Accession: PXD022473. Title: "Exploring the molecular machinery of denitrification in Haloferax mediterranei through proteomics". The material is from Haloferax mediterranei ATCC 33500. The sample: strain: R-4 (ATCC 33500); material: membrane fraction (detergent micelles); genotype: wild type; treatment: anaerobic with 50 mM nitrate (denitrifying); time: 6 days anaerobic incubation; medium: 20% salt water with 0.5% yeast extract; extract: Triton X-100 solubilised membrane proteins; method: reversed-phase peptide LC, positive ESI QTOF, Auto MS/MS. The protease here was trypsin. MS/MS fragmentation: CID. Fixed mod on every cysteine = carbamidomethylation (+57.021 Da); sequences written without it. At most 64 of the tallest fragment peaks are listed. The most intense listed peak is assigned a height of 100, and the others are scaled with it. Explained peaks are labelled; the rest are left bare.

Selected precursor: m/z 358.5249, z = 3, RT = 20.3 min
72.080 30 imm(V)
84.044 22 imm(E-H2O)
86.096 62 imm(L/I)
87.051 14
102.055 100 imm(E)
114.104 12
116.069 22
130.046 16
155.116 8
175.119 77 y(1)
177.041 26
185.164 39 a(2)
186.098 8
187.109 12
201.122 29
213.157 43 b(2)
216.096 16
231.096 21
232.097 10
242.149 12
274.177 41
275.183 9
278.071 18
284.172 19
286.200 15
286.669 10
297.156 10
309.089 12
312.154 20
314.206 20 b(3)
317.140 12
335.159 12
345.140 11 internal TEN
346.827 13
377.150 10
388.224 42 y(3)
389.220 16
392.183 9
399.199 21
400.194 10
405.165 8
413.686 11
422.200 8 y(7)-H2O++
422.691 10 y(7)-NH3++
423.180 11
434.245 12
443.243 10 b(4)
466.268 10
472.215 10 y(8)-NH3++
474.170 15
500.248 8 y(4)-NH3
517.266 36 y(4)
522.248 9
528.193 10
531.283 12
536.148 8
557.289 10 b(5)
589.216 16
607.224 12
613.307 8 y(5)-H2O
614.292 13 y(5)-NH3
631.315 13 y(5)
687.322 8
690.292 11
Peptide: LVTENENVR
How sure: very strong
Chemical formula: C44H76N14O17
Error: +1.5 ppm
Cleavages seen: 6 of 8
Taxon: Haloferax mediterranei
Measured neutral mass: 1072.553 Da